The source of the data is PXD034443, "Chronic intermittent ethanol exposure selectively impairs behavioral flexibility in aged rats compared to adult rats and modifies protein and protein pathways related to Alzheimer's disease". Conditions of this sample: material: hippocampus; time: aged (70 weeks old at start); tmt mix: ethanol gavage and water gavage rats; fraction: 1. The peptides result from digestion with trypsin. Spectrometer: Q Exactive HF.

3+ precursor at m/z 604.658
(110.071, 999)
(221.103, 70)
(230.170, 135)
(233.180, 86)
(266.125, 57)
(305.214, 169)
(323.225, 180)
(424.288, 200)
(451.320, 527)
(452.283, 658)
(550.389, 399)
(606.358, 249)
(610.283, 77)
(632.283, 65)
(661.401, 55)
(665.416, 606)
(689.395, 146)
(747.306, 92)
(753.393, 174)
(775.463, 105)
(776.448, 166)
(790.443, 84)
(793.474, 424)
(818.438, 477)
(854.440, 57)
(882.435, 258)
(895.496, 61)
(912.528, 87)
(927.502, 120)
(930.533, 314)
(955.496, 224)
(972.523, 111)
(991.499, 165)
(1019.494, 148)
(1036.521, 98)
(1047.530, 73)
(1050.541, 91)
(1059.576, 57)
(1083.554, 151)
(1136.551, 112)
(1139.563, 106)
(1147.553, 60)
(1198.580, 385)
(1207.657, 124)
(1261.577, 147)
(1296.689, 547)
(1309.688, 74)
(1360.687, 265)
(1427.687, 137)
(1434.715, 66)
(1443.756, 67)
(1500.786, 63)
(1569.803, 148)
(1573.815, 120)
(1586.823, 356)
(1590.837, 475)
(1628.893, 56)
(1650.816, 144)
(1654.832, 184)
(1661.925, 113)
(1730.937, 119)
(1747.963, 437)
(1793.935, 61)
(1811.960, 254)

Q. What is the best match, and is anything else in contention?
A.
#1 [TMTpro]-FPGM[Oxidation]EHQDVK[TMTpro] (secure)

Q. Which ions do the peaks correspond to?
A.
451.32 y1
550.39 y2
665.42 y3
793.47 y4
930.53 y5
1059.58 y6
1360.69 y9
452.28 b1
606.36 b3
753.39 b4
882.44 b5
1019.49 b6
1147.55 b7
775.46 y4-H2O
776.45 y4-NH3
912.53 y5-H2O
1296.69 y9-CH4SO
689.40 b4-CH4SO
818.44 b5-CH4SO
955.50 b6-CH4SO
1083.55 b7-CH4SO
1198.58 b8-CH4SO
424.29 a1
854.44 a5
991.50 a6
1811.96 precursor
266.13 HQ internal
110.07 imm H
305.21 intact tag

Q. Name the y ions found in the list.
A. y1, y2, y3, y4, y5, y6 and y9.

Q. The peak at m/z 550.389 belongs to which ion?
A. At m/z 550.389: y2, corresponding to the last 2 residues (VK), charge 1+.

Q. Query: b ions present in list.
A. b1, b3, b4, b5, b6 and b7.